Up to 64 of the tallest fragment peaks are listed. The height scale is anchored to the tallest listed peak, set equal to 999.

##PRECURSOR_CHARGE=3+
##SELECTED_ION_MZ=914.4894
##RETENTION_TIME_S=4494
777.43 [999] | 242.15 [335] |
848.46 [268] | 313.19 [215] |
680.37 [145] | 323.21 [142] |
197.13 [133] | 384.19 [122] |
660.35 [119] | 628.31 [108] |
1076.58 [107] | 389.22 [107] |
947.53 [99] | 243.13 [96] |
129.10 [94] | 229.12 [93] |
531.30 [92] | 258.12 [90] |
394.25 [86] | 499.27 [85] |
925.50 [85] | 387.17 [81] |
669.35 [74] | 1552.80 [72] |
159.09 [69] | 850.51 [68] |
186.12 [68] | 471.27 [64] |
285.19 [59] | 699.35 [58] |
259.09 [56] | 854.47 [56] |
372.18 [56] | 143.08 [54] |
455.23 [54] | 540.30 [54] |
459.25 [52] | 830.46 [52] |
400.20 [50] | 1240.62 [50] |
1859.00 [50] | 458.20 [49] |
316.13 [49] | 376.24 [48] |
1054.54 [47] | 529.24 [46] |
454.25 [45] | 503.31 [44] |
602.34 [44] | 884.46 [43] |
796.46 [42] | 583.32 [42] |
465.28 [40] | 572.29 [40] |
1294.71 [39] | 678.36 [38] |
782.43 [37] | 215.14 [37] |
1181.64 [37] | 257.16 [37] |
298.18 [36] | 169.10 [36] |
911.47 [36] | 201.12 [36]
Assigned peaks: 143.08 is b2 | 159.09 is Imm-W | 169.10 is internal AP | 186.12 is internal GK | 201.12 is internal LS | 215.14 is internal IE-CO | 229.12 is y2-H2O | 242.15 is b3 | 243.13 is internal IE | 257.16 is internal AGK | 258.12 is internal AW | 259.09 is internal EE | 285.19 is a4 | 298.18 is internal PLS | 313.19 is b4 | 316.13 is internal WE | 323.21 is internal PPK | 372.18 is internal IEE | 384.19 is y3 | 387.17 is internal AWE | 389.22 is y7^2 | 394.25 is internal APPK | 455.23 is y4 | 458.20 is internal AWEA | 471.27 is a5 | 499.27 is b5 | 531.30 is internal PPKAH | 540.30 is internal PLSIE | 583.32 is y5 | 628.31 is b6 | 660.35 is internal PPKAHE | 669.35 is internal PLSIEE | 680.37 is y6 | 699.35 is b7 | 777.43 is y7 | 830.46 is y8-H2O | 848.46 is y8 | 884.46 is b9 | 947.53 is y9 | 1076.58 is y10 | 1181.64 is b12 | 1294.71 is b13 | 1552.80 is b15
Top hit: AAVAWEAGKPLSIEEIEVAPPKAHEV
Confidence in the match: secure, 99%
Modified residues: none; Chemical formula: C125H197N31O38; Precursor mass error: +1.0 ppm; Source protein: Alcohol dehydrogenase class-3 (ADH5, P11766); Species: Homo sapiens

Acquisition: Organism: Homo sapiens. Recorded for this sample: clinical group: histologically normal; time: fetal; material: liver; extract: basic reversed-phase peptide fractionation; method: basic reversed-phase fractionation, LTQ Orbitrap Elite; fraction: 11. Precursors were fragmented using HCD.